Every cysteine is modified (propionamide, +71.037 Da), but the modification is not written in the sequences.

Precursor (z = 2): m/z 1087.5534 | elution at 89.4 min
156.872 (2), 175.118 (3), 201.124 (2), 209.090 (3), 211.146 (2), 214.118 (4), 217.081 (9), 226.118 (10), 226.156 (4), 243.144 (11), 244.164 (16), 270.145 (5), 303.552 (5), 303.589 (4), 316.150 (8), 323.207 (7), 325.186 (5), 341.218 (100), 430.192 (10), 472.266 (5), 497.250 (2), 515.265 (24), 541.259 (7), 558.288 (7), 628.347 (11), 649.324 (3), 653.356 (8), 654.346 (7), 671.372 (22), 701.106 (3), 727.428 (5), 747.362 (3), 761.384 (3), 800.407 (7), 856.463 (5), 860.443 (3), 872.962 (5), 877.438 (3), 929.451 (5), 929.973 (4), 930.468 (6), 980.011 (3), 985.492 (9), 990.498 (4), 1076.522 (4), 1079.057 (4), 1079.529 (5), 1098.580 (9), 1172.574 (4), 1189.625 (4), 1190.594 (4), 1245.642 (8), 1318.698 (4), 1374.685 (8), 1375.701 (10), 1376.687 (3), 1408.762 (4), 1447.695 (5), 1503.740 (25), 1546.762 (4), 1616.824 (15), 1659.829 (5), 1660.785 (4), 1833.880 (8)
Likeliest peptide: TDVNKIEEFLEEVLCPPK [0.99]
Formula: C97H156N22O32S
Theoretical neutral mass: 2173.0977 Da
Mass error: -2.5 ppm
Matched intensity: 79%
Cleavages seen: 15 of 17
Protein's organism: Bos taurus
Precursor neutral mass: 2173.092 Da
Order not shown by the fragments: T1-D2, P17-K18
Assigned peaks: internal VN at 214.118, b2 at 217.081, y2-18 at 226.156, internal NK at 243.144, y2 at 244.164, b3 at 316.150, y3-18 at 323.207, y3 at 341.218, b4 at 430.192, y4-18 at 497.250, y4 at 515.265, b5-17 at 541.259, b5 at 558.288, y5 at 628.347, b6-18 at 653.356, b6-17 at 654.346, b6 at 671.372, y6 at 727.428, b7 at 800.407, y7 at 856.463, y14(2+) at 872.962, b8 at 929.451, y15(2+) at 929.973, y15(2+)+i at 930.468, y8 at 985.492, b9 at 1076.522, precursor-17(2+) at 1079.057, y9 at 1098.580, b10-17 at 1172.574, b10 at 1189.625, y10 at 1245.642, y11 at 1374.685, b12 at 1447.695, y12 at 1503.740, b13 at 1546.762, y13 at 1616.824, b14 at 1659.829, b15 at 1833.880

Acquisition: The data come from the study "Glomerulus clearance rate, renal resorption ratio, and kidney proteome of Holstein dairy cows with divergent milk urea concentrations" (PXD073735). Sample species: Bos taurus. The sample: strain: German Holstein; material: kidney cortex and medulla; medium: total mixed ration, 15% crude protein. The proteins underwent trypsin digestion. Instrument for these spectra: Q Exactive HF.